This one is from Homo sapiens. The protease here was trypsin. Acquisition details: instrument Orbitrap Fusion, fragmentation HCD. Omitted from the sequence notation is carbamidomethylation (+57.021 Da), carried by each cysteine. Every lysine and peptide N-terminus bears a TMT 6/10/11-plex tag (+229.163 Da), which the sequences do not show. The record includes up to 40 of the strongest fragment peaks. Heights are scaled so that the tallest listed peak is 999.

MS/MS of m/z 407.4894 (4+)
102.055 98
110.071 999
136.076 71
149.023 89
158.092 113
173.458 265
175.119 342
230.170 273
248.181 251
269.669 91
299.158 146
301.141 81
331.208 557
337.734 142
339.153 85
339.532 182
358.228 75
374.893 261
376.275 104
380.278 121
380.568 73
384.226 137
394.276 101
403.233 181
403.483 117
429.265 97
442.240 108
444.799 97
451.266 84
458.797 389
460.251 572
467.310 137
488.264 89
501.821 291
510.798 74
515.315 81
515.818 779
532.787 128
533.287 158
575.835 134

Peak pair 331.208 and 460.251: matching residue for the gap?
With a residue mass of 129.043, glutamate (E) matches the gap of 129.043.

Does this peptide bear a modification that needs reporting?
No, nothing to report.

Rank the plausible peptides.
{"SKIENHEGVR": 0.99}

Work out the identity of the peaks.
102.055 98 imm. E
110.071 999 imm. H
136.076 71 unknown
149.023 89 unknown
158.092 113 y1-NH3+
173.458 265 unknown
175.119 342 y1+
230.170 273 tag ion
248.181 251 unknown
269.669 91 unknown
299.158 146 y5++
301.141 81 unknown
331.208 557 y3+
337.734 142 b2++
339.153 85 unknown
339.532 182 unknown
358.228 75 unknown
374.893 261 unknown
376.275 104 unknown
380.278 121 unknown
380.568 73 unknown
384.226 137 unknown
394.276 101 b3++
403.233 181 parent-NH3++++
403.483 117 parent-NH3++++ M+1
429.265 97 unknown
442.240 108 y4-H2O+
444.799 97 unknown
451.266 84 unknown
458.797 389 b4++
460.251 572 y4+
467.310 137 unknown
488.264 89 unknown
501.821 291 unknown
510.798 74 unknown
515.315 81 unknown
515.818 779 b5++
532.787 128 unknown
533.287 158 unknown
575.835 134 b6-NH3++

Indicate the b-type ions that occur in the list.
b2, b3, b4 and b5.